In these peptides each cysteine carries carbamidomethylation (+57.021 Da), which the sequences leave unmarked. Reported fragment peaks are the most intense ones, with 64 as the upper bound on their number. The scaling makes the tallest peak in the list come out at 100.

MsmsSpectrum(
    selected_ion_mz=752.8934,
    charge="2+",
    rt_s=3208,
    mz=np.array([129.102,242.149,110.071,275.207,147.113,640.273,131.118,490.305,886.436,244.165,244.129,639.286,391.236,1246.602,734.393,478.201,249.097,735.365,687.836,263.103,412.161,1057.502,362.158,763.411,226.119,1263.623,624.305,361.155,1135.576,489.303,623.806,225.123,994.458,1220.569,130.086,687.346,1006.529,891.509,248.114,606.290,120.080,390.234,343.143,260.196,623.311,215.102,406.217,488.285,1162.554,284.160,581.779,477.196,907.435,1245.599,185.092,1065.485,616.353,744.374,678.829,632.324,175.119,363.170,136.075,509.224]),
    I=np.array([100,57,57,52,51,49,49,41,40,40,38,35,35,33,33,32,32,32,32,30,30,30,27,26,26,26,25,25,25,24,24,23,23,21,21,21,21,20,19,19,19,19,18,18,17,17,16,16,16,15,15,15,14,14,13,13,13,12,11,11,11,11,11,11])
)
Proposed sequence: LQQEDKFQNNLK
Est. probability: 99%
PTMs: none
Calculated monoisotopic mass: 1503.7682 Da
Cleavages seen: 9 of 11
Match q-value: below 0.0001
From protein: Nucleotide exchange factor SIL1 (Sil1, Q9EPK6)
Protein's organism: Mus musculus
Observed mass: 1503.772 Da
Residues the ladder does not order: L1-Q2
Explained peaks: immonium F = 120.08, y1-H2O = 129.10, y1-NH3 = 130.09, y1 = 147.11, b2-NH3 = 225.12, b2 = 242.15, y2 = 260.20, b6-NH3++ = 363.17, y4 = 488.29, y5 = 616.35, y10-H2O++ = 623.31, y10-NH3++ = 623.81, y10-NH3++ isotope = 624.31, y10++ = 632.32, y11-H2O++ = 687.35, y11-NH3++ = 687.84, p-NH3++ = 744.37, y6 = 763.41, y7 = 891.51, y8 = 1006.53, y9 = 1135.58, b10 = 1245.60, y10-NH3 = 1246.60, y10 = 1263.62

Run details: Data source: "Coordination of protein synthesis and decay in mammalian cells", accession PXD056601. Sample organism: Mus musculus. Digestion was done with trypsin. Run on Orbitrap Exploris 480, fragmented with HCD.